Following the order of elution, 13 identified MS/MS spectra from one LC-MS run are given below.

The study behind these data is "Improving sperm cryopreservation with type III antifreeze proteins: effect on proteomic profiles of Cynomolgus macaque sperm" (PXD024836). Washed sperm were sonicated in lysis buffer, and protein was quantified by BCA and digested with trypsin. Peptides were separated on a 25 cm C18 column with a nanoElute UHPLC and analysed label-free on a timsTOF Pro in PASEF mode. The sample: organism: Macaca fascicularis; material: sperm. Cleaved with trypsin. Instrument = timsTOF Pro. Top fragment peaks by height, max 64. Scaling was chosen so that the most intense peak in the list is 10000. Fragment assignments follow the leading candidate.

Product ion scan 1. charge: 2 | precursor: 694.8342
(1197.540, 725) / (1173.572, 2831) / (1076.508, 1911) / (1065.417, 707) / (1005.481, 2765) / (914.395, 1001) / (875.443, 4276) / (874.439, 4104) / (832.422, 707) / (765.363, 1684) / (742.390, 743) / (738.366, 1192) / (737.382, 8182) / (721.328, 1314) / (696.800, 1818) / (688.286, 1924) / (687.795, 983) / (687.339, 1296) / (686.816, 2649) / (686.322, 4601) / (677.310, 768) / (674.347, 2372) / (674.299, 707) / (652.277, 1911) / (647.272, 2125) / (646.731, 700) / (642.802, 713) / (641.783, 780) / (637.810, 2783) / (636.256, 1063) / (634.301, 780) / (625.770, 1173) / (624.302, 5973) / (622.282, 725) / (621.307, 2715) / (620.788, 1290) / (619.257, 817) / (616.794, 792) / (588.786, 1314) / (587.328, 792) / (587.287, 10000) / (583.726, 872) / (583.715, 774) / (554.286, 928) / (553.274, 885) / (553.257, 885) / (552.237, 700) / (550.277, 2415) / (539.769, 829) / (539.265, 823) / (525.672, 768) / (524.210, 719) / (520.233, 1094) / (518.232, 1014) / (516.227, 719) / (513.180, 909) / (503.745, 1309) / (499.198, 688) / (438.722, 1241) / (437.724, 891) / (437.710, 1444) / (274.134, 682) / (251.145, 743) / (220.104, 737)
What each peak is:
mz,ion
553.274,y5
624.302,y6
652.277,b6
686.322,prec-NH3++
737.382,y7
765.363,b7
What it could be:
1. HWVGGDIASSGFR - 0.90
Backbone bonds with an ion: 3 of 12
Observed mass: 1387.654 Da

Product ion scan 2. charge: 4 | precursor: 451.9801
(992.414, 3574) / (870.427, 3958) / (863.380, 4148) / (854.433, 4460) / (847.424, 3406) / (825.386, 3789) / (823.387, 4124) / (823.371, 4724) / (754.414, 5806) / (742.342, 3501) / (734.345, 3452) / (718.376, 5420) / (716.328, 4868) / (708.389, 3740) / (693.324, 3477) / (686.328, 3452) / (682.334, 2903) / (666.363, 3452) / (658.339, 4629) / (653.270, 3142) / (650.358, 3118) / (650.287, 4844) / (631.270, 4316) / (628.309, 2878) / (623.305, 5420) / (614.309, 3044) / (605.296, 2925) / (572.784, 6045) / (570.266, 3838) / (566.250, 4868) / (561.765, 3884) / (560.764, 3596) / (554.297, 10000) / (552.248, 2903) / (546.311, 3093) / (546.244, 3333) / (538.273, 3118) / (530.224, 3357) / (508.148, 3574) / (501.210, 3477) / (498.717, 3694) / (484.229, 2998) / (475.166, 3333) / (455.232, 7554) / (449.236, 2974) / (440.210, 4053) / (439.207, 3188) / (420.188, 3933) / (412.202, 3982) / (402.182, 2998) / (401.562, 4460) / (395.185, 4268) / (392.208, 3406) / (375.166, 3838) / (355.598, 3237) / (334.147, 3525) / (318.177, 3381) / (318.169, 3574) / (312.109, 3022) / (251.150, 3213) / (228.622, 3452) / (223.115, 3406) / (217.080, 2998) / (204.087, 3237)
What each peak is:
mz,ion
318.177,y3
412.202,b7++
455.232,y4
554.297,y5
560.764,b10-H2O++
650.358,y6-NH3
658.339,a6
686.328,b6
754.414,y7
823.387,b7
What it could be:
1. KEEELGHLDSLVHGNK - 0.90
Backbone bonds with an ion: 6 of 15
Observed mass: 1803.891 Da

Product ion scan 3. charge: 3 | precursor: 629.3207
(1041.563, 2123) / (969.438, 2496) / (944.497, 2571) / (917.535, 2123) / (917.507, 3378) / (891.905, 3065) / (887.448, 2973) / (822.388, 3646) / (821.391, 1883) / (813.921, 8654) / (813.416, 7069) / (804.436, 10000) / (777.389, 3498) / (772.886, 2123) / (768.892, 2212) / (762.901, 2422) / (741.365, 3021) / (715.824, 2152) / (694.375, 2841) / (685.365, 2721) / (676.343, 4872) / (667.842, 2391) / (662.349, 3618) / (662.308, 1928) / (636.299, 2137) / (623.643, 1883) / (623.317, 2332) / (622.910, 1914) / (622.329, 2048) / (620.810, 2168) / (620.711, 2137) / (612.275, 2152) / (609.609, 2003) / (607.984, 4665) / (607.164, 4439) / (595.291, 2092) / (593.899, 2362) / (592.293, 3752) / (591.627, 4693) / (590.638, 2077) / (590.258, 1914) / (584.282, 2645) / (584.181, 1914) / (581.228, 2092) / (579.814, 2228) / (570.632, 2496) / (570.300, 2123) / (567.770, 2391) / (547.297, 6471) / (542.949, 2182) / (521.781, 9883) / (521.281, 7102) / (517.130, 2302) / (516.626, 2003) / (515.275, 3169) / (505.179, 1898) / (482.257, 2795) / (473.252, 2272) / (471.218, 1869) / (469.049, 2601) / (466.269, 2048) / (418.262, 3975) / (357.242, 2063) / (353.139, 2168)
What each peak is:
mz,ion
418.262,y4
471.218,QVDQ internal
547.297,y5
591.627,y15+++
623.317,prec-H2O+++
623.643,prec-NH3+++
676.343,y6
685.365,y12-H2O++
694.375,y12++
762.901,y13++
804.436,y7
813.416,y14++
813.921,y14++ iso1
917.535,y8
969.438,b8
What it could be:
1. IM(ox)THQVDQLKEEISAK - 0.90
Backbone bonds with an ion: 9 of 15
Observed mass: 1884.940 Da

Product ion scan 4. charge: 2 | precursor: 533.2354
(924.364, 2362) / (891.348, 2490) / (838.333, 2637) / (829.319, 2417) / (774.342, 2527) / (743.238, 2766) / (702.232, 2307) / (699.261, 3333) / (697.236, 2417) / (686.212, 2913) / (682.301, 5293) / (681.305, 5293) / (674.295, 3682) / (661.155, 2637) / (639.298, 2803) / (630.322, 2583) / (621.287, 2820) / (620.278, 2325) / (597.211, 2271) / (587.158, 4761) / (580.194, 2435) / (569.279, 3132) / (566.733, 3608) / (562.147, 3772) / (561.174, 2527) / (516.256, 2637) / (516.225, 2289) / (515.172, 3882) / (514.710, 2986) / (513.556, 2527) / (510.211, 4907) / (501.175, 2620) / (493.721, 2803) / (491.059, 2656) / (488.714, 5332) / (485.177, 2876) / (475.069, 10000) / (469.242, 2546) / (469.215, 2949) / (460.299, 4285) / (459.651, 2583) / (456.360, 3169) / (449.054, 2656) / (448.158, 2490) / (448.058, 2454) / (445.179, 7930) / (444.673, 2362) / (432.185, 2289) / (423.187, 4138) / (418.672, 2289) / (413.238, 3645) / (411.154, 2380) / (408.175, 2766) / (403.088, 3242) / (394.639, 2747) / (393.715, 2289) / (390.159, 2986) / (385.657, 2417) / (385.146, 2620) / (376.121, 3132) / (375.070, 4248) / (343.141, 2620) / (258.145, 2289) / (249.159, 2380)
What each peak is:
mz,ion
411.154,y9-NH3++
445.179,b5
488.714,y11-H2O++
621.287,y7
838.333,y9
891.348,b11
What it could be:
1. AVGC(cam)GAGSSSGR - 0.90
Backbone bonds with an ion: 3 of 11
Observed mass: 1064.456 Da

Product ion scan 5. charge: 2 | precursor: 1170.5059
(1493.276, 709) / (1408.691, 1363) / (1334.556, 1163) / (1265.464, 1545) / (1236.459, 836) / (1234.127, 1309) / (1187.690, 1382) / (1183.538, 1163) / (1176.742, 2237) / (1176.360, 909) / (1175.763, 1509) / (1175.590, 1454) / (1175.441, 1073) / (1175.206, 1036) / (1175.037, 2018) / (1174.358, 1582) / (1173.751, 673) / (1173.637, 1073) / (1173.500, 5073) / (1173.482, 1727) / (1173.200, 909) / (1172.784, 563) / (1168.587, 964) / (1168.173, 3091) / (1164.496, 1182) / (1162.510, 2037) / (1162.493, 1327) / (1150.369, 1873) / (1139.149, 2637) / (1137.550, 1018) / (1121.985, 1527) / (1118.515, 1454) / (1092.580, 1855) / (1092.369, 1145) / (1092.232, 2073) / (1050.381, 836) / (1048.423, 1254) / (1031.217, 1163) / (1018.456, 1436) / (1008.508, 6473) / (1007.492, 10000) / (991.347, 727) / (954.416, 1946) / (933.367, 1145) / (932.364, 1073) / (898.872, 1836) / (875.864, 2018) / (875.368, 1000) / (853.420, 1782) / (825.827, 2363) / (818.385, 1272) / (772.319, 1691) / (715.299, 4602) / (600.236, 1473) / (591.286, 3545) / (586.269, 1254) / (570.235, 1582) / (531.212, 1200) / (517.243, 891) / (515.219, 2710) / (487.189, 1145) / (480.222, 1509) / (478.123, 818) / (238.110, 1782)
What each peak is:
mz,ion
487.189,PSAC(cam)A internal
515.219,b5
586.269,b6
591.286,y5
715.299,b7
772.319,b8
853.420,y7
932.364,b9
933.367,b9 iso1
1007.492,y9
1118.515,y10-NH3
1408.691,y12
What it could be:
1. VPSAC(cam)AEGC(cam)IC(cam)QPGYVLSEDK - 0.90
Backbone bonds with an ion: 8 of 20
Observed mass: 2338.997 Da

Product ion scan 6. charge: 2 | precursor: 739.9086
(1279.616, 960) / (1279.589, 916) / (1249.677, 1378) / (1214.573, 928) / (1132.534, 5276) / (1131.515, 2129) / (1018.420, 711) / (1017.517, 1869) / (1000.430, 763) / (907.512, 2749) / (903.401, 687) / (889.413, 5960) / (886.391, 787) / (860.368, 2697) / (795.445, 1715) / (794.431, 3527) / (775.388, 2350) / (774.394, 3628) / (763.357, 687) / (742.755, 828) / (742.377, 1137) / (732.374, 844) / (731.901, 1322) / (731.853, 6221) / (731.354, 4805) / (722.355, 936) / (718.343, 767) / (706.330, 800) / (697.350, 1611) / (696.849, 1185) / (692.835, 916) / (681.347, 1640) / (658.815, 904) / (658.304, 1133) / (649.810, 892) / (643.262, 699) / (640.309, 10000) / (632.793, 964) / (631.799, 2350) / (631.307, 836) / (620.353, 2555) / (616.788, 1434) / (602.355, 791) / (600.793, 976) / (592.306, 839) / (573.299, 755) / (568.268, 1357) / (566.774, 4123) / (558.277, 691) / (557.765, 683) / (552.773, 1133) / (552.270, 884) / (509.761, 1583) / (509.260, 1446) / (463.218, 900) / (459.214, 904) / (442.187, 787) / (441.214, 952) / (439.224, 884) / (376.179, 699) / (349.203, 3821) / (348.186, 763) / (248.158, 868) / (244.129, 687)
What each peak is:
mz,ion
439.224,y3
442.187,b4-NH3
459.214,b4
568.268,y4
681.347,y5
794.431,y6
907.512,y7
What it could be:
1. KTNDLLLLETYR - 0.90
Backbone bonds with an ion: 6 of 11
Observed mass: 1477.803 Da

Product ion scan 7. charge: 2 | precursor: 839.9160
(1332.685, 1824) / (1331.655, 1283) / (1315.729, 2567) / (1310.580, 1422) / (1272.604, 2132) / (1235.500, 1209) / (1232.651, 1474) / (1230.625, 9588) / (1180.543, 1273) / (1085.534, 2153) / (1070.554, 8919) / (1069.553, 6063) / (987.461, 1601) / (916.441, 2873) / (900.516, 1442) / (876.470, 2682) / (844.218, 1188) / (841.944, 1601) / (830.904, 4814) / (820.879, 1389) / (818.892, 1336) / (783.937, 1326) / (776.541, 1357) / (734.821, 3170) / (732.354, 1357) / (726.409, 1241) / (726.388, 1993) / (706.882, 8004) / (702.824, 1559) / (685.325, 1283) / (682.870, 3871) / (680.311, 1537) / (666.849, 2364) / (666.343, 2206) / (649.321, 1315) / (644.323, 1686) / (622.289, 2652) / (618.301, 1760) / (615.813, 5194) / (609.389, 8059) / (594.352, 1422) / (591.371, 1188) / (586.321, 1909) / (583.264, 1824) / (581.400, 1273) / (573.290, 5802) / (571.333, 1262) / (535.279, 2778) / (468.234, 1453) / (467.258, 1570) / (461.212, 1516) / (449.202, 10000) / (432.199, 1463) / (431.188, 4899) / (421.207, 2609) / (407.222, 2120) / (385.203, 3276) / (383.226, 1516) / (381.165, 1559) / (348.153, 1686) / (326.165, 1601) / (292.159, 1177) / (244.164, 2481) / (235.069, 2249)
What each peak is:
mz,ion
235.069,b2
244.164,y2
348.153,b3
385.203,b4-CH4SO
407.222,y3
421.207,a4
431.188,b4-H2O
449.202,b4
615.813,y10++
666.343,y11++
666.849,y11++ iso1
830.904,prec-H2O++
876.470,y7
916.441,b8
1230.625,y10
1272.604,b11
1331.655,y11
What it could be:
1. M(ox)SLTPEQIENIYPK - 0.90
Backbone bonds with an ion: 7 of 13
Observed mass: 1677.817 Da

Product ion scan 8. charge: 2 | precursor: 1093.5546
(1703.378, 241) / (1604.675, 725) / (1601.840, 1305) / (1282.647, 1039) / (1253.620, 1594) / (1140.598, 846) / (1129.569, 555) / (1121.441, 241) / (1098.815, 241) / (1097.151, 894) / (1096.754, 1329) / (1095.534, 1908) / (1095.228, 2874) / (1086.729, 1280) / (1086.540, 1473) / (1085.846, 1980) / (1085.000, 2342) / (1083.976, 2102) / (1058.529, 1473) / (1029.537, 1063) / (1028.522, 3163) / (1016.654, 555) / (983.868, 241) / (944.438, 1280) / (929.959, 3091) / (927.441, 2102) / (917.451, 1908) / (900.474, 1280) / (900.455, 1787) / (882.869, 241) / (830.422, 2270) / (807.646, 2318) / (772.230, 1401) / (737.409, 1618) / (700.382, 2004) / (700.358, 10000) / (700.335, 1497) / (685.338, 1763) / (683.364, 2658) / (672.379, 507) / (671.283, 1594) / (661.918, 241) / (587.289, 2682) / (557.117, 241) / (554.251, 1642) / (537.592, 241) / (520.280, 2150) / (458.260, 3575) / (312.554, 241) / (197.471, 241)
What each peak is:
mz,ion
458.260,b4
554.251,PVGADN internal
587.289,b5
683.364,b6-NH3
700.358,y7
700.382,b6
900.474,y9
927.441,b8-NH3
944.438,b8
1028.522,y10
1129.569,y11
1140.598,b10-H2O
What it could be:
1. LTDKELEDLTQSLPVGADNK - 0.90
Backbone bonds with an ion: 8 of 19
Observed mass: 2185.095 Da

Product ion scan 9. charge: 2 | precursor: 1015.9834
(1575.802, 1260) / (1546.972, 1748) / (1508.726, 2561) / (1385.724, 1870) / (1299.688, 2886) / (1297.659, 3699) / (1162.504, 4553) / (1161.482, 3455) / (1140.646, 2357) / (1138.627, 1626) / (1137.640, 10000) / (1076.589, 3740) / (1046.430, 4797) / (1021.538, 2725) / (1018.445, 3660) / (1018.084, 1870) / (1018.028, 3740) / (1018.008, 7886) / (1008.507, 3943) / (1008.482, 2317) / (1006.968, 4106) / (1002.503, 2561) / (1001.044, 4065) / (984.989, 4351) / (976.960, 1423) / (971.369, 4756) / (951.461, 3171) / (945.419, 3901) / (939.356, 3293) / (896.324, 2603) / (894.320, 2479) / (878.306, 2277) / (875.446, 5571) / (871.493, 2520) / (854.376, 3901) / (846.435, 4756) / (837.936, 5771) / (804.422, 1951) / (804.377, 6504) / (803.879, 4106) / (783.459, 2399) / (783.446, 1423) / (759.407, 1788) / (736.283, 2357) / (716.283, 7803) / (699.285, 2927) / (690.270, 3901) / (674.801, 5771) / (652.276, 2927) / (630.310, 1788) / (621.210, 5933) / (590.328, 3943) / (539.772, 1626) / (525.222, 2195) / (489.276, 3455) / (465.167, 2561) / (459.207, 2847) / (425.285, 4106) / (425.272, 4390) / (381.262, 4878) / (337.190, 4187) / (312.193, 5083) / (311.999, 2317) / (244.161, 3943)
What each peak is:
mz,ion
244.161,y2
425.272,PLTL internal
621.210,b5
716.283,b6-H2O
783.459,y7
894.320,b7
951.461,y17++
1006.968,prec-H2O++
1137.640,y11
1161.482,b10
1297.659,y12
What it could be:
1. EM(ox)QDTLC(cam)PGLSPLTLDPK - 0.90
Backbone bonds with an ion: 7 of 17
Observed mass: 2029.952 Da

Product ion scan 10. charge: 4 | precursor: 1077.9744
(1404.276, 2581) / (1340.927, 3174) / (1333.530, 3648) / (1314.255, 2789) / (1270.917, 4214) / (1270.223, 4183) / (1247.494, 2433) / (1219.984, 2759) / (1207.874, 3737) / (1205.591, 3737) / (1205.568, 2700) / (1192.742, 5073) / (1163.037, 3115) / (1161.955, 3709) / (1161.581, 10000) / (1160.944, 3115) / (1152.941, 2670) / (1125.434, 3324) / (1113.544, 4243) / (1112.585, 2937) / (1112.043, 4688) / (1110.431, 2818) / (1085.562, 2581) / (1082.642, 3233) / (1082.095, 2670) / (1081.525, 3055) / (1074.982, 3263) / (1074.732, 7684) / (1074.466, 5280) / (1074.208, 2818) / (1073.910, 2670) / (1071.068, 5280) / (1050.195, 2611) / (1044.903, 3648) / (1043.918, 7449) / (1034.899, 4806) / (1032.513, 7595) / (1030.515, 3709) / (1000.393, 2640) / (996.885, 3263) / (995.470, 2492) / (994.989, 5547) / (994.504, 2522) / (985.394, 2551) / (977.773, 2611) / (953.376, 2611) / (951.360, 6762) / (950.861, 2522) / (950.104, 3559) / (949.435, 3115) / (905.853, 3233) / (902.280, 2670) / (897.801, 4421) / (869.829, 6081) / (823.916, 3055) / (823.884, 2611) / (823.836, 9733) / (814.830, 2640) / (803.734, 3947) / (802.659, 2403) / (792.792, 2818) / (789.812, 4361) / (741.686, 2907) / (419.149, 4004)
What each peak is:
mz,ion
741.686,y18+++
803.734,y20+++
823.916,y13++
949.435,y23+++
950.861,b17++
985.394,b18-H2O++
994.989,y16++
1030.515,y17++
1034.899,b19-H2O++
1043.918,b19++
1112.043,y18++
1125.434,b20++
1160.944,b21++
1161.581,y19++
1207.874,y30+++
1247.494,b12
What it could be:
1. VGDTEGEYHTASSENC(cam)YSVYADQVNIDYLMNRPQNLR - 0.90
Backbone bonds with an ion: 9 of 36
Observed mass: 4307.868 Da

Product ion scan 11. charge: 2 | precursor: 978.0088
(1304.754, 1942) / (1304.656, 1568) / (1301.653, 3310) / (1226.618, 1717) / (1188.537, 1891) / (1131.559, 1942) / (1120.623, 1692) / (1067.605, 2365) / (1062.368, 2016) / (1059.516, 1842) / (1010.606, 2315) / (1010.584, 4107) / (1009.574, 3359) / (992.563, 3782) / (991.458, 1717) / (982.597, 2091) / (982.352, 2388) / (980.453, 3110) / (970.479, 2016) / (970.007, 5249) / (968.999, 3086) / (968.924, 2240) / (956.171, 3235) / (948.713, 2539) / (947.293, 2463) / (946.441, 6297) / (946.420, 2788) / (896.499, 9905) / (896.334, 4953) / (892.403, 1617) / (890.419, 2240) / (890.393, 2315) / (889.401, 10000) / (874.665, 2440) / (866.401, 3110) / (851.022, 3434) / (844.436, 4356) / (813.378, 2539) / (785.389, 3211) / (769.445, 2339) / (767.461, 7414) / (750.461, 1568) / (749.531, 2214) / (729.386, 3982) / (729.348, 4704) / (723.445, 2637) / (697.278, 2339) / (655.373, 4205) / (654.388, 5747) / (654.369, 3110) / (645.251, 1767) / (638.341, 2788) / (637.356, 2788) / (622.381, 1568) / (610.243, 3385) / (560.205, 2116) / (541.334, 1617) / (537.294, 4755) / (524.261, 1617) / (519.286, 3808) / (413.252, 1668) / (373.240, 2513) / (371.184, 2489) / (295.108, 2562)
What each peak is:
mz,ion
524.261,b5-NH3
637.356,b6-NH3
654.388,b6
729.386,y6
767.461,b7
889.401,y7
896.499,b8
946.441,y8
968.999,prec-H2O++
992.563,b9-NH3
1009.574,b9
1010.584,b9 iso1
1059.516,y9
1226.618,b11
1301.653,y11
What it could be:
1. QVLAELLELGC(cam)PEQSLR - 0.90
Backbone bonds with an ion: 6 of 16
Observed mass: 1954.003 Da

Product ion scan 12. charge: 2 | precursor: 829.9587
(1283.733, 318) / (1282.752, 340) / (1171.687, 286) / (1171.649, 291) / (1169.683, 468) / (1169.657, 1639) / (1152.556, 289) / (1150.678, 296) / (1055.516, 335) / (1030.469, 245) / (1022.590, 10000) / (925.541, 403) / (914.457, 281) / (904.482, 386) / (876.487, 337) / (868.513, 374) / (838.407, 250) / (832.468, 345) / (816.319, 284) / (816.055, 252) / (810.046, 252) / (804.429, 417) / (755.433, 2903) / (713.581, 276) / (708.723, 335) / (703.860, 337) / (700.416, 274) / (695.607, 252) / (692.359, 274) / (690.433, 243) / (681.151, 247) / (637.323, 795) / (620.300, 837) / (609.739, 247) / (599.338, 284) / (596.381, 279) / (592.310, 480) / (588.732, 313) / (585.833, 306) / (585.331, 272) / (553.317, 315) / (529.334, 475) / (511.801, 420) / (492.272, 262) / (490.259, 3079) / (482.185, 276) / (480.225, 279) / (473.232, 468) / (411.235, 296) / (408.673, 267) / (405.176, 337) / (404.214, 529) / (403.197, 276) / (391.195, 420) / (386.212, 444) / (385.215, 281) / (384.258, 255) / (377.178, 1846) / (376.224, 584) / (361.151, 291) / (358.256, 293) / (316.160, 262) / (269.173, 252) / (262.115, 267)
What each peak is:
mz,ion
377.178,b3
473.232,b4-NH3
490.259,b4
511.801,y9++
529.334,y4
585.331,y10++
585.833,y10++ iso1
620.300,b5-NH3
637.323,b5
755.433,y6
868.513,y7
876.487,a8
904.482,b8
925.541,y8
1022.590,y9
1169.657,y10
1282.752,y11
What it could be:
1. NVYLFPGIPELLQR - 0.90
Backbone bonds with an ion: 7 of 13
Observed mass: 1657.903 Da

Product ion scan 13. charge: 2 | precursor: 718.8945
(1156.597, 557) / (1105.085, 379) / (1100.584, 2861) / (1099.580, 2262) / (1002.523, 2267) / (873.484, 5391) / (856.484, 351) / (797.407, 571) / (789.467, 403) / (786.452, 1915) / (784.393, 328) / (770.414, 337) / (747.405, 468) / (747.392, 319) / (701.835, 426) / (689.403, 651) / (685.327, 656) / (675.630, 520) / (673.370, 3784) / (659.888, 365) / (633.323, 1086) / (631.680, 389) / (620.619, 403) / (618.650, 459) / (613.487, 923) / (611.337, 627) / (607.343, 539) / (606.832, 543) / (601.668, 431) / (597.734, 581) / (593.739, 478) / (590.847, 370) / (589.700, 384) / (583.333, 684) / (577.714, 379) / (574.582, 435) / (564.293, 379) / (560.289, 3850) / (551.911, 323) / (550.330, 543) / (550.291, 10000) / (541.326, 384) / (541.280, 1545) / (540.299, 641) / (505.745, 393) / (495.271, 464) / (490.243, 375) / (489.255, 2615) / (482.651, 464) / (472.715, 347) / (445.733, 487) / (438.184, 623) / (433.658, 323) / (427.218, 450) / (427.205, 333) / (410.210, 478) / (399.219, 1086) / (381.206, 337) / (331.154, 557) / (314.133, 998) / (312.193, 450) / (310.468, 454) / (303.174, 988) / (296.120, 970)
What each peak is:
mz,ion
296.120,PES-H2O internal
303.174,y2
314.133,PES internal
489.255,y3
540.299,PESLL internal
550.291,y9++
560.289,y4
564.293,b5
606.832,y10++
633.323,b6-H2O
673.370,y5
786.452,y6
873.484,y7
1002.523,y8
1099.580,y9
1100.584,y9 iso1
What it could be:
1. (pyro)-QIIPESLLAWQR - 0.99
Backbone bonds with an ion: 9 of 11
Observed mass: 1435.774 Da